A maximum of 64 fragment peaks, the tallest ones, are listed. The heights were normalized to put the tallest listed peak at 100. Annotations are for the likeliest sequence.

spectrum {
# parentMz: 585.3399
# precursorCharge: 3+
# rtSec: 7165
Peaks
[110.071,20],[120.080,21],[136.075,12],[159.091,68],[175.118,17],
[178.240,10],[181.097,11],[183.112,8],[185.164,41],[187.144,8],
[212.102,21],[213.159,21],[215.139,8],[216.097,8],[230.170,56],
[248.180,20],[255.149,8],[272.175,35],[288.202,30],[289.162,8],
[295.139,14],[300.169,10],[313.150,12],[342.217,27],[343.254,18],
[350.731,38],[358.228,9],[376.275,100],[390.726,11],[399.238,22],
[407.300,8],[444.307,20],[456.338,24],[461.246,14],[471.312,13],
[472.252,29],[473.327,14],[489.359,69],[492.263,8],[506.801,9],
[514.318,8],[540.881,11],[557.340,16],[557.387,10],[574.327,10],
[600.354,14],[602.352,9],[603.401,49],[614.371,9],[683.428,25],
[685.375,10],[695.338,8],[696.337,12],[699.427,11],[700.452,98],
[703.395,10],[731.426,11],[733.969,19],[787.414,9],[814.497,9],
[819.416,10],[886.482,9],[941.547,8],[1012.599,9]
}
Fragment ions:
376.28	y1 +K[TMT6plex]
489.36	y2 +L
603.40	y3 +N
700.45	y4 +P
350.73	y4(2+)
814.50	y5 +N
1012.60	y7 +PT
506.80	y7(2+)
213.16	b2 +LV
399.24	b3 +W
683.43	y4-NH3
342.22	y4-NH3(2+)
185.16	a2
212.10	internal NP
216.10	internal TN
272.18	internal WI-CO
295.14	internal PTN-H2O
300.17	internal WI
313.15	internal PTN
159.09	imm W
230.17	tag ion
Candidates, best first:
#1 LVWIETPTNPNLK[TMT6plex] (99%)
Modifications: a TMT 6/10/11-plex tag on K13 | Molecular formula: C79[13C]4H133N18[15N]O22 | Calculated mass: 1752.9977 Da | Precursor mass error: +0.1 ppm | Intensity explained: 57% | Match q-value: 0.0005 | Protein: Cystathionine gamma-lyase (CTH, A0ABI7Y2U1) | Location: 153-165 | Observed mass: 1752.998 Da

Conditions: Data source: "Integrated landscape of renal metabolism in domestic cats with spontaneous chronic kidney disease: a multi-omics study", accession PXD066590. Organism(s): Felis catus. Sample details: material: kidney cortex. Digestion was done with trypsin. Instrument of acquisition: Orbitrap Fusion Lumos.